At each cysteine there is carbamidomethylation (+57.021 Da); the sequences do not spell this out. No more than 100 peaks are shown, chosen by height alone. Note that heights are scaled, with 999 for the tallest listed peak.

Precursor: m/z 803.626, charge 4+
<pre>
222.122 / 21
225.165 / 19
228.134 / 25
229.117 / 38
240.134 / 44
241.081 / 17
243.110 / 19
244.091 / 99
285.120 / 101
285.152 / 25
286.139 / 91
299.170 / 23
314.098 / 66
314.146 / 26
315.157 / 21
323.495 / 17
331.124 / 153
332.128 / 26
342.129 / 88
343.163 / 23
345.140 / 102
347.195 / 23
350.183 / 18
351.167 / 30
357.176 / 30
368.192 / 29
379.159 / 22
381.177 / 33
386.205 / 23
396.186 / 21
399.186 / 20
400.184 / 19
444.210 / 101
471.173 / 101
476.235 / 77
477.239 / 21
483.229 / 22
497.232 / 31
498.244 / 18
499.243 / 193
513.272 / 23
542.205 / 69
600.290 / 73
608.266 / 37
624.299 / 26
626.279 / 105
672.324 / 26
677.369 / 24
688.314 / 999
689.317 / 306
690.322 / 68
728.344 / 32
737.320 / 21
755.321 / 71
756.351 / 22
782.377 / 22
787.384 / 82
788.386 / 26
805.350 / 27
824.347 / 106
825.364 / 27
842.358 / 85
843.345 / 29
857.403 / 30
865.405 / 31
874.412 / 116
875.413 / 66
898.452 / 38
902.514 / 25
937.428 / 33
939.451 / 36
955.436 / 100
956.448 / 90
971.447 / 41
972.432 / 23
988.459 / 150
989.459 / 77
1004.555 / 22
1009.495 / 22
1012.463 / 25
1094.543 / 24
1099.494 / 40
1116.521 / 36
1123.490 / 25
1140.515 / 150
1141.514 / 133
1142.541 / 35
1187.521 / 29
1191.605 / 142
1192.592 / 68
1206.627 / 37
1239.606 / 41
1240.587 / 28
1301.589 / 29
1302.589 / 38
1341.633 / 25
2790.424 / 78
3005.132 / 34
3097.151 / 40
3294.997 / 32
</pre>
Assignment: [-17.0265]-QKQEEESLGQVTDQVEVNAQNSVPDEEAK
Certainty: almost certain, 99%
Elemental formula: C132H211N37O56; Matched intensity: 66%; Cleavages seen: 19 of 28; Source protein: Caldesmon (CALD1, Q05682); Protein's organism: Homo sapiens; Residues the ladder does not order: Q1-K2, T12-D13, Q14-V17, N18-A19, P24-D25, E27-K29
Peaks accounted for:
mz,ion
222.122,b2-H2O
228.134,internal QV
229.117,internal VE
240.134,b2
243.110,internal QN
244.091,internal DQ
299.170,internal LGQ
314.146,internal NAQ
342.129,internal PDE
343.163,internal DQV
345.140,internal TDQ
347.195,y3
350.183,b3-H2O
351.167,b3-NH3
357.176,internal QVE
368.192,b3
386.205,internal KQE
399.186,internal SVPD
444.210,internal QVTD
471.173,internal PDEE
476.235,y4
477.239,y4 iso1
497.232,b4
608.266,b5-H2O
626.279,b5
688.314,y6
689.317,y6 iso1
690.322,y6 iso2
728.344,b13++
737.320,b6-H2O
755.321,b6
756.351,y14-H2O++
787.384,y7
788.386,y7 iso1
824.347,b7-H2O
842.358,b7
857.403,y8-NH3
874.412,y8
875.413,y8 iso1
937.428,b8-H2O
955.436,b8
971.447,y9-NH3
988.459,y9
989.459,y9 iso1
1012.463,b9
1099.494,y10-NH3
1116.521,y10
1123.490,b10-NH3
1140.515,b10
1141.514,b10 iso1
1239.606,b11
1301.589,y12
1302.589,b24-NH3++

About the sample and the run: Taxonomy: Homo sapiens. Primary stromal cell lysates mixed with a heavy SILAC spike-in standard, digested, fractionated into about 6 fractions and analysed by LC-MS/MS on a Q Exactive Orbitrap. The sample: material: eutopic endometrial stromal cells; clinical group: control (no endometriosis); method: SILAC spike-in standard, Q Exactive LC-MS/MS. Cleavage enzyme: trypsin. The data were collected using HCD fragmentation.